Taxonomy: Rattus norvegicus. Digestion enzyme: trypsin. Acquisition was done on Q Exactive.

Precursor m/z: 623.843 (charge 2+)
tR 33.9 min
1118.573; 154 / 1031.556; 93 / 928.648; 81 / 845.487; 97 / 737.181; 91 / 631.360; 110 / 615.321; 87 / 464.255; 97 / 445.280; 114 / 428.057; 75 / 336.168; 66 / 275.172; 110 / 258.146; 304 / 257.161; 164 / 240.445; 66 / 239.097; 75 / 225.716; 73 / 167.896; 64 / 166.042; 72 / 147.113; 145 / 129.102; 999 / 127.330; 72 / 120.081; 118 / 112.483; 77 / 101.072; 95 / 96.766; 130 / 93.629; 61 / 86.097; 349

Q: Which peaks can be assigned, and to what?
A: y1 147.11, y2 275.17, y4 445.28, y5 631.36, y7 845.49, y9 1031.56, y10 1118.57, y1-H2O 129.10, y2-H2O 257.16, y2-NH3 258.15, p-NH3²⁺ 615.32, imm. L/I 86.10, imm. Q 101.07

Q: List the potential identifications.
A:
* KSADTLWGIQK (confident)

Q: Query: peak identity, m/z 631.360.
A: The signal at m/z 631.360 corresponds to y5, namely the last 5 residues (WGIQK), charge 1+.

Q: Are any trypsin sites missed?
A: 1 left uncut: after K1.

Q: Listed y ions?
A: y1, y2, y4, y5, y7, y9 and y10.

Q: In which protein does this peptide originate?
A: L-lactate dehydrogenase A chain (Ldha, P04642), residues 318 to 328 (shared; other genes: 2).